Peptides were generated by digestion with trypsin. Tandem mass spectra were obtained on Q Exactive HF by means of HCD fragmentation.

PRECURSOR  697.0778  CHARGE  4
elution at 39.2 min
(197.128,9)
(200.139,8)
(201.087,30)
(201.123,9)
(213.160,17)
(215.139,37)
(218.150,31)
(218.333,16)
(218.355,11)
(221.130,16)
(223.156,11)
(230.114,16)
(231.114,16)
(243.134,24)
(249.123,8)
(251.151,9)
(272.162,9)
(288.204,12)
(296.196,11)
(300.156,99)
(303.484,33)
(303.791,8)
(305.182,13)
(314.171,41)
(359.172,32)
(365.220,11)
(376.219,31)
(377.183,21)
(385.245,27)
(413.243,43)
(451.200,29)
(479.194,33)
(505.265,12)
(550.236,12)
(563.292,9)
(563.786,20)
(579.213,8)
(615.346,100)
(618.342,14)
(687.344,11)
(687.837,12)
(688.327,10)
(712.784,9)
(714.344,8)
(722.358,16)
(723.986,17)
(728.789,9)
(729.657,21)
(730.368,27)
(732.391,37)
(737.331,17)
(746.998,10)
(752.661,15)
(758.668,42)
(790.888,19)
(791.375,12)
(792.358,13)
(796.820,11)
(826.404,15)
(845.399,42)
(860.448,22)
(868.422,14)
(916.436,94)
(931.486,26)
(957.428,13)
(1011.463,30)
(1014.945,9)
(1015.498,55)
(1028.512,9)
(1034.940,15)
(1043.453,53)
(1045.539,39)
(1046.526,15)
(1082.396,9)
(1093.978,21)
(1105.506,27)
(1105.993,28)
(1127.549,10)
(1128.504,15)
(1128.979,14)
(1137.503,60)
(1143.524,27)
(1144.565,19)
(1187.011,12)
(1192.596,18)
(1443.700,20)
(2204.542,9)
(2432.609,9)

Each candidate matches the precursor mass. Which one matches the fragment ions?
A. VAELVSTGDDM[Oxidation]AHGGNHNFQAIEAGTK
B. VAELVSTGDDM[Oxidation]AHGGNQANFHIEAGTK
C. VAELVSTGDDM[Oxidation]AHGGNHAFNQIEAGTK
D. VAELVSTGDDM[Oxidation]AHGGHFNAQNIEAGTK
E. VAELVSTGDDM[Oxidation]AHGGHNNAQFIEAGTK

D = VAELVSTGDDM[Oxidation]AHGGHFNAQNIEAGTK. How many b and y ions does each candidate match? 18 for A, 18 for B, 19 for C, 23 for D and 19 for E.

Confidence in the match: 99%
Labelled peaks: 305.18: y3, 376.22: y4, 505.27: y5, 618.34: y6, 732.39: y7, 860.45: y8, 931.49: y9, 1045.54: y10, 1192.60: y11, 1443.70: y14, 722.36: y14(2+), 790.89: y15(2+), 826.40: y16(2+), 957.43: y18(2+), 1014.95: y19(2+), 1043.45: y20(2+), 1093.98: y21(2+), 729.66: y21(3+), 1137.50: y22(2+), 758.67: y22(3+), 1187.01: y23(2+), 300.16: b3, 413.24: b4, 1028.51: y10-17, 1011.46: y20-64(2+), 1034.94: y20-17(2+), 1128.50: y22-18(2+), 1128.98: y22-17(2+), 272.16: a3, 385.25: a4, 230.11: internal-AGT, 314.17: internal-AEL